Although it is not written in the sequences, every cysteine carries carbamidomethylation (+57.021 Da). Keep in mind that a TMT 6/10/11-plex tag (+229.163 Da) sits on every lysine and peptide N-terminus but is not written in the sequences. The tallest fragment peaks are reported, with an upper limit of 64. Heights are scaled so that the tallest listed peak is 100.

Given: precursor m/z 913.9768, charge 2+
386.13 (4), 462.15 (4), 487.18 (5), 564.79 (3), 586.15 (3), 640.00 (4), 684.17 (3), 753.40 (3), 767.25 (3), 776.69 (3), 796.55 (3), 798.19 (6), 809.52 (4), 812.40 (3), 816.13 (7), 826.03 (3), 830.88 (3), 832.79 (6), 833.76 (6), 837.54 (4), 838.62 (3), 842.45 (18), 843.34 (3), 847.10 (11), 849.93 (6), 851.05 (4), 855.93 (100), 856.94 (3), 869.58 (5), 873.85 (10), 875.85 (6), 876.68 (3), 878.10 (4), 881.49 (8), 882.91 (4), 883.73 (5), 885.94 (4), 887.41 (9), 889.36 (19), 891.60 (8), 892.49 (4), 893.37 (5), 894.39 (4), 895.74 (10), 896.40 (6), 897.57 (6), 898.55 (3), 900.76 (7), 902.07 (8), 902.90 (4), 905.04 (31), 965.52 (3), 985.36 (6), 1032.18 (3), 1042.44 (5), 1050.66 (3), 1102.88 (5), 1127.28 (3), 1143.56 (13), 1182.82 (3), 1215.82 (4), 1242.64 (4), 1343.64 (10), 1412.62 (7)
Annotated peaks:
| m/z | ion |
|---|---|
| 462.15 | y4+ |
| 842.45 | y8+ |
| 1042.44 | y10+ +EA |
| 1143.56 | y11+ +T |
| 1242.64 | y12+ +V |
| 1343.64 | y13+ +T |
| 684.17 | b4+ |
| 985.36 | b7+ +TEA |
| 1412.62 | y14-H3PO4+ |
| 386.13 | b2-H3PO4+ |
| 487.18 | b3-H3PO4+ |
| 586.15 | b4-H3PO4+ |
| 767.25 | b5-H2O+ |
| 887.41 | b7-H3PO4+ |
| 905.04 | parent-H2O++ |
| 843.34 | y8+ isotope |
Candidates, best first: {"SS[+79.9663]TVTEAPIAVVTSR": "70%", "S[+79.9663]STVTEAPIAVVTSR": "20%"}
The site of the modification is ambiguous.
Protein's organism: Homo sapiens
Precursor neutral mass: 1825.939 Da

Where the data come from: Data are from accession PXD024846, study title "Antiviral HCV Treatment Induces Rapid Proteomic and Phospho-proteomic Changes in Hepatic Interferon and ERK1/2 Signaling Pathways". The sample material stems from Homo sapiens. Sample conditions: material: liver biopsy; clinical group: chronic hepatitis C virus infection; treatment: before and after direct-acting antiviral therapy mixed in TMT plex. Instrument of acquisition: Orbitrap Fusion. Fragment tolerance: 0.5 m/z.